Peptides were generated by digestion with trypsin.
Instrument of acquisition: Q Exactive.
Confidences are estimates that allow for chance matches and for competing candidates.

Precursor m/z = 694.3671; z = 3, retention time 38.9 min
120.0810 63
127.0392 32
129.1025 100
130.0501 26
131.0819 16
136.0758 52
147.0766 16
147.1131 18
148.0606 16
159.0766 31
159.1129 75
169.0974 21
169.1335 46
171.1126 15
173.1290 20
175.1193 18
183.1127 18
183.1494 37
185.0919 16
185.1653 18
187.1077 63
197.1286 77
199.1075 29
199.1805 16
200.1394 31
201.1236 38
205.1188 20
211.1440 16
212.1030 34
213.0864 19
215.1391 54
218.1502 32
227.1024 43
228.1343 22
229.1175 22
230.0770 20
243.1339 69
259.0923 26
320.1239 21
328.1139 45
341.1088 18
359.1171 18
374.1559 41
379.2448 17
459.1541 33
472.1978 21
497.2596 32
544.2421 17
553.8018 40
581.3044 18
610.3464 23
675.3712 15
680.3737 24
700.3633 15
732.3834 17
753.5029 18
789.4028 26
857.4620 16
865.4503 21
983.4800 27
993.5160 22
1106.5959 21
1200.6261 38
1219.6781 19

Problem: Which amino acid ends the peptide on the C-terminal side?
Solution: S = serine.

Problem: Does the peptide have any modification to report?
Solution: Negative.

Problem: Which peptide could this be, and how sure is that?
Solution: KHISDVGQQLIEDNIVSVS
P(correct): 0.99

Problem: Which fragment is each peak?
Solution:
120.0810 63 ?
127.0392 32 ?
129.1025 100 ?
130.0501 26 ?
131.0819 16 ?
136.0758 52 ?
147.0766 16 ?
147.1131 18 ?
148.0606 16 ?
159.0766 31 ?
159.1129 75 ?
169.0974 21 ?
169.1335 46 ?
171.1126 15 ?
173.1290 20 ?
175.1193 18 ?
183.1127 18 ?
183.1494 37 ?
185.0919 16 ?
185.1653 18 ?
187.1077 63 y2-H2O
197.1286 77 ?
199.1075 29 ?
199.1805 16 ?
200.1394 31 ?
201.1236 38 ?
205.1188 20 y2
211.1440 16 ?
212.1030 34 ?
213.0864 19 ?
215.1391 54 ?
218.1502 32 ?
227.1024 43 ?
228.1343 22 ?
229.1175 22 ?
230.0770 20 ?
243.1339 69 ?
259.0923 26 ?
320.1239 21 ?
328.1139 45 ?
341.1088 18 ?
359.1171 18 ?
374.1559 41 ?
379.2448 17 b3
459.1541 33 ?
472.1978 21 ?
497.2596 32 b9 2+
544.2421 17 ?
553.8018 40 b10 2+
581.3044 18 b5
610.3464 23 b11 2+
675.3712 15 ?
680.3737 24 b6
700.3633 15 ?
732.3834 17 b13 2+
753.5029 18 ?
789.4028 26 b14 2+
857.4620 16 ?
865.4503 21 b8
983.4800 27 ?
993.5160 22 b9
1106.5959 21 b10
1200.6261 38 ?
1219.6781 19 b11